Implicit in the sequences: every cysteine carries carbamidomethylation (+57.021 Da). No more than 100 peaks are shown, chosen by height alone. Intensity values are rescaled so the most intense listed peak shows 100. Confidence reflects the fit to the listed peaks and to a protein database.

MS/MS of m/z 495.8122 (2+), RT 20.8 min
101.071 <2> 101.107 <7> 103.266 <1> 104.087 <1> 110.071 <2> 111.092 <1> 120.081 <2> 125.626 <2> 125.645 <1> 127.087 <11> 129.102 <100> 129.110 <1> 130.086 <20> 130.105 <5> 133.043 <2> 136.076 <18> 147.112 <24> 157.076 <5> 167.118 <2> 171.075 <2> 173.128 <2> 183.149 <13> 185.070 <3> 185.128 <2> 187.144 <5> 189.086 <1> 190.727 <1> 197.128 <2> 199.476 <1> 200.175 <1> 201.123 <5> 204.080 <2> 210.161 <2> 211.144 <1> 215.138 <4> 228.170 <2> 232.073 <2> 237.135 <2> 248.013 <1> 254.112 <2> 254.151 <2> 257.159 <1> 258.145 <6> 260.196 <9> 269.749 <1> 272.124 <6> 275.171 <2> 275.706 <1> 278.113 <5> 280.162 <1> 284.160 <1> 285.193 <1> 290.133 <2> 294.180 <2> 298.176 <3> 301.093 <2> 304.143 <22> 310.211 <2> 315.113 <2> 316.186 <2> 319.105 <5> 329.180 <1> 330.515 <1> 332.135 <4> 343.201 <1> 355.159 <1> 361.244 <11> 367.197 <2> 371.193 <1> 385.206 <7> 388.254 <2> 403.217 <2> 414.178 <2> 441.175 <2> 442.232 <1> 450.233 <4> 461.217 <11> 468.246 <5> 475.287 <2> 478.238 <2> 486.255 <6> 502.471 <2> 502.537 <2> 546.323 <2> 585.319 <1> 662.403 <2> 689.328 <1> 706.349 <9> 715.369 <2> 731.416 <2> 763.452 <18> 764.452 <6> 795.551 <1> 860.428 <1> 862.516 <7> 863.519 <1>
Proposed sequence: KVTSTLTIK
Certainty: 0.99
Formula: C44H83N11O14
Precursor mass error: -2.3 ppm
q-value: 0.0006
Precursor neutral mass: 989.610 Da
Termini: one end was not made by the enzyme
Interpreted peaks: 101.11 a1, 129.10 y1-H2O, 130.09 y1-NH3, 130.11 y1-H2O iso1, 147.11 y1, 200.18 a2, 210.16 b2-H2O, 211.14 b2-NH3, 228.17 b2, 260.20 y2, 272.12 int(TST-H2O), 290.13 int(TST), 298.18 int(TLT-H2O), 316.19 int(TLT), 361.24 y3, 403.22 int(TSTL), 662.40 y6, 763.45 y7, 764.45 y7 iso1, 862.52 y8, 863.52 y8 iso1

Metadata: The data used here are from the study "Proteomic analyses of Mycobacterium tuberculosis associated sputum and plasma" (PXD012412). Organisms in this study: Mycobacterium tuberculosis and Homo sapiens. Proteins digested by filter-aided sample preparation (FASP) with trypsin; shotgun LC-MS/MS on an Ultimate 3000 nano-LC coupled to a Q Exactive mass spectrometer, data-dependent acquisition. Conditions of this sample: extract: FASP tryptic digest. The digestion used trypsin. MS/MS on Q Exactive, fragmentation by HCD.